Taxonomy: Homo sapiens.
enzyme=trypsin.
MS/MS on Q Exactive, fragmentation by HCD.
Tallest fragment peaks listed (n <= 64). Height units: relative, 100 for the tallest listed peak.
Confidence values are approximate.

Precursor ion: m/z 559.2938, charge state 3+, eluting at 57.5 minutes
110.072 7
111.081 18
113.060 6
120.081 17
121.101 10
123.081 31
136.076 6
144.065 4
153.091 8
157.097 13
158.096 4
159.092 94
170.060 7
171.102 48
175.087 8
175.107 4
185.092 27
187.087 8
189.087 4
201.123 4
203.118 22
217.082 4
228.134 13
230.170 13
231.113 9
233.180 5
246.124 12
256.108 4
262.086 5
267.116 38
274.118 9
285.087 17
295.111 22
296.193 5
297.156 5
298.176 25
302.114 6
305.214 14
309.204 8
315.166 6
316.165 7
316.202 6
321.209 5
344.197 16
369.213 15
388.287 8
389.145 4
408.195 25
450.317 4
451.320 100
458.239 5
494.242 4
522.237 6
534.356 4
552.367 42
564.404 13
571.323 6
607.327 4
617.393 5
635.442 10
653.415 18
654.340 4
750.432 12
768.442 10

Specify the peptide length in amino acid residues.
Residues: 12.

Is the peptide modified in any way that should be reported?
Yes. On the peptide: oxidation on M1 and a TMTpro tag on K12.

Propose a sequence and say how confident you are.
M[+15.9949]FIGGLSWDTTK[+304.2071]
Chance of being right: 99%

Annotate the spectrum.
Imm-F: 120.081
Imm-W: 159.092
internal-DT-CO: 189.087
internal-LS: 201.123
internal-DT: 217.082
internal-IGG: 228.134
b2-CH4SO: 231.113
internal-SW-CO: 246.124
internal-SW-H2O: 256.108
a2: 267.116
internal-SW: 274.118
b2: 295.111
internal-WD: 302.114
tag ion: 305.214
internal-GGLS: 315.166
b3-CH4SO: 344.197
internal-SWD: 389.145
b3: 408.195
y1: 451.320
b5-CH4SO: 458.239
a5: 494.242
b5: 522.237
y2-H2O: 534.356
y2: 552.367
b6-CH4SO: 571.323
y3: 653.415
y4-H2O: 750.432
y4: 768.442

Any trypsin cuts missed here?
None present.

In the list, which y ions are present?
y1, y2, y3 and y4.